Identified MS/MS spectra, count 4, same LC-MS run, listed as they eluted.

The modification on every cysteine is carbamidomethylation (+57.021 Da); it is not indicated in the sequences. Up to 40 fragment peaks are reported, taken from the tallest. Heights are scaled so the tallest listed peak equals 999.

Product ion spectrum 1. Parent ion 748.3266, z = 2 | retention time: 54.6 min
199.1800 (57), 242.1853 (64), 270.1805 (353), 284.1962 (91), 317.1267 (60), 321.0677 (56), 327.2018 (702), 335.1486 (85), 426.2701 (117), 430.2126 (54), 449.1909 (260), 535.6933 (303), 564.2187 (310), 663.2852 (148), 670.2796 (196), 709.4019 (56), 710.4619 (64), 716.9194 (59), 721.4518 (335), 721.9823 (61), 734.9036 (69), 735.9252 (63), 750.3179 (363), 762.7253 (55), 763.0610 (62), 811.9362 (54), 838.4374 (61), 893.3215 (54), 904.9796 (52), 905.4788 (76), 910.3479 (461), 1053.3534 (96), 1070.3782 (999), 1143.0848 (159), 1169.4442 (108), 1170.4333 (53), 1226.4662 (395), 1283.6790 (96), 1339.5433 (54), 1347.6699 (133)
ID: (+43.01)-LLGVCCSVDNCR - secure
Monoisotopic mass: 1494.6378 Da | Protein's organism: Homo sapiens | Residues whose order the peaks leave open: C11-R12
Labelled peaks:
199.1800 57 ?
242.1853 64 a2
270.1805 353 b2
284.1962 91 ?
317.1267 60 int GVC
321.0677 56 int CC
327.2018 702 b3
335.1486 85 y2
426.2701 117 b4
430.2126 54 int LGVC
449.1909 260 y3
535.6933 303 y8++
564.2187 310 y4
663.2852 148 y5
670.2796 196 y11++
709.4019 56 ?
710.4619 64 ?
716.9194 59 ?
721.4518 335 ?
721.9823 61 ?
734.9036 69 ?
735.9252 63 ?
750.3179 363 y6
762.7253 55 ?
763.0610 62 ?
811.9362 54 ?
838.4374 61 ?
893.3215 54 y7-NH3
904.9796 52 ?
905.4788 76 ?
910.3479 461 y7
1053.3534 96 y8-NH3
1070.3782 999 y8
1143.0848 159 ?
1169.4442 108 y9
1170.4333 53 ?
1226.4662 395 y10
1283.6790 96 ?
1339.5433 54 y11
1347.6699 133 ?

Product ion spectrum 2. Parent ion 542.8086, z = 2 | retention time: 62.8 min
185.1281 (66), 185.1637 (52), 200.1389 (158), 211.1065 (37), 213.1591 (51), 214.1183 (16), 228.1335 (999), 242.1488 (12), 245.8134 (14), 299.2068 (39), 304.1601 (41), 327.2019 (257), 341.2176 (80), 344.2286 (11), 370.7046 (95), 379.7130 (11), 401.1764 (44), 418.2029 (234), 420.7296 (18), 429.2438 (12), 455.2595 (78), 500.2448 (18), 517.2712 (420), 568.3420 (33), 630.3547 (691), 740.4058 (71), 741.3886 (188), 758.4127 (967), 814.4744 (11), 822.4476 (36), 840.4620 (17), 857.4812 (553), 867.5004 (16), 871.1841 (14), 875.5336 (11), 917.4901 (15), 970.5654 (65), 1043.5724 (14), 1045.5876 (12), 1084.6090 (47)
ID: (+43.01)-AIVQLVNER - secure
Monoisotopic mass: 1083.6037 Da | Protein's organism: Homo sapiens | Residues whose order the peaks leave open: E8-R9
Labelled peaks:
185.1281 66 ?
185.1637 52 int IV-CO
200.1389 158 a2
211.1065 37 ?
213.1591 51 int IV
214.1183 16 int VN
228.1335 999 b2
242.1488 12 int QL
245.8134 14 ?
299.2068 39 a3
304.1601 41 y2
327.2019 257 b3
341.2176 80 int IVQ
344.2286 11 ?
370.7046 95 y6-H2O++
379.7130 11 y6++
401.1764 44 y3-NH3
418.2029 234 y3
420.7296 18 y7-NH3++
429.2438 12 y7++
455.2595 78 b4
500.2448 18 y4-NH3
517.2712 420 y4
568.3420 33 b5
630.3547 691 y5
740.4058 71 y6-H2O
741.3886 188 y6-NH3
758.4127 967 y6
814.4744 11 ?
822.4476 36 ?
840.4620 17 y7-NH3
857.4812 553 y7
867.5004 16 ?
871.1841 14 ?
875.5336 11 ?
917.4901 15 ?
970.5654 65 y8
1043.5724 14 ?
1045.5876 12 ?
1084.6090 47 precursor

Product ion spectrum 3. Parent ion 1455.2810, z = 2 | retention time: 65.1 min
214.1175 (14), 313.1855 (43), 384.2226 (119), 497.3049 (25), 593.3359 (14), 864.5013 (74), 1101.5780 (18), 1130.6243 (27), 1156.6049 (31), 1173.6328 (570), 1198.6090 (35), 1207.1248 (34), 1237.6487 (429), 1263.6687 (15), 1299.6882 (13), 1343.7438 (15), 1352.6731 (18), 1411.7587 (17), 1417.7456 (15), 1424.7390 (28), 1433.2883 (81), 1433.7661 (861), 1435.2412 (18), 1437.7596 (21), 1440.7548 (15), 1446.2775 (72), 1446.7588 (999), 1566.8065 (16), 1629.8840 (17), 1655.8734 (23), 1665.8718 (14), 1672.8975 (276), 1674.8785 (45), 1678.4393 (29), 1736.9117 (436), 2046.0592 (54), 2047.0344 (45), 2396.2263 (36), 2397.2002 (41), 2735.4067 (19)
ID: (+43.01)-VAVAIPNRPPDAVLTDTTSLNQAALYR - secure
Monoisotopic mass: 2908.5407 Da | Protein's organism: Homo sapiens | Residues whose order the peaks leave open: V1-A2, P6-N7, P9-D11, L14-T15, T17-Q22, A23-Y26
Labelled peaks:
214.1175 14 b2
313.1855 43 b3
384.2226 119 b4
497.3049 25 b5
593.3359 14 y5
864.5013 74 b8
1101.5780 18 y20++
1130.6243 27 ?
1156.6049 31 b11-NH3
1173.6328 570 b11
1198.6090 35 y22-NH3++
1207.1248 34 y22++
1237.6487 429 y11
1263.6687 15 y23++
1299.6882 13 ?
1343.7438 15 b13
1352.6731 18 y12
1411.7587 17 ?
1417.7456 15 ?
1424.7390 28 ?
1433.2883 81 ?
1433.7661 861 ?
1435.2412 18 ?
1437.7596 21 ?
1440.7548 15 ?
1446.2775 72 precursor-H2O++
1446.7588 999 precursor-NH3++
1566.8065 16 y14
1629.8840 17 ?
1655.8734 23 b16-NH3
1665.8718 14 y15
1672.8975 276 b16
1674.8785 45 ?
1678.4393 29 ?
1736.9117 436 y16
2046.0592 54 y19
2047.0344 45 ?
2396.2263 36 y22-NH3
2397.2002 41 ?
2735.4067 19 b26

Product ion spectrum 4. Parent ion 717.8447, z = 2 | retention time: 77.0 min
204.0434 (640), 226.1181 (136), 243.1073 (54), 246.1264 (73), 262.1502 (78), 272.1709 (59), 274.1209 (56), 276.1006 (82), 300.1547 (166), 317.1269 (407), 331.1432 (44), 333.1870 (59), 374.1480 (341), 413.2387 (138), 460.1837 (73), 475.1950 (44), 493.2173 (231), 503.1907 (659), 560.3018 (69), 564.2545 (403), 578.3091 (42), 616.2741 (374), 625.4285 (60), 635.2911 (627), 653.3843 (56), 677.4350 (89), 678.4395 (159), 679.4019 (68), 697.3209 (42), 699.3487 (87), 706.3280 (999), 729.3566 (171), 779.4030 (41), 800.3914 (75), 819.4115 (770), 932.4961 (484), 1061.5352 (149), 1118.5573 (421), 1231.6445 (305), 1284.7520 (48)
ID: (+43.01)-CLGELLAAACASR - secure
Monoisotopic mass: 1433.6755 Da | Protein's organism: Homo sapiens | Residues whose order the peaks leave open: S12-R13
Labelled peaks:
204.0434 640 b1
226.1181 136 ?
243.1073 54 ?
246.1264 73 ?
262.1502 78 y2
272.1709 59 ?
274.1209 56 ?
276.1006 82 ?
300.1547 166 int LGE
317.1269 407 b2
331.1432 44 ?
333.1870 59 y3
374.1480 341 b3
413.2387 138 int LGEL
460.1837 73 ?
475.1950 44 a4
493.2173 231 y4
503.1907 659 b4
560.3018 69 ?
564.2545 403 y5
578.3091 42 ?
616.2741 374 b5
625.4285 60 ?
635.2911 627 y6
653.3843 56 ?
677.4350 89 ?
678.4395 159 ?
679.4019 68 ?
697.3209 42 ?
699.3487 87 ?
706.3280 999 y7
729.3566 171 b6
779.4030 41 ?
800.3914 75 b7
819.4115 770 y8
932.4961 484 y9
1061.5352 149 y10
1118.5573 421 y11
1231.6445 305 y12
1284.7520 48 ?

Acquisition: Sample origin: Homo sapiens. Sample details: strain: BT-474; material: cultured breast cancer cells; extract: full proteome, hydrophilic strong anion exchange fractionation; fraction: 5. Digestion protease: trypsin. Fragmentation method: HCD.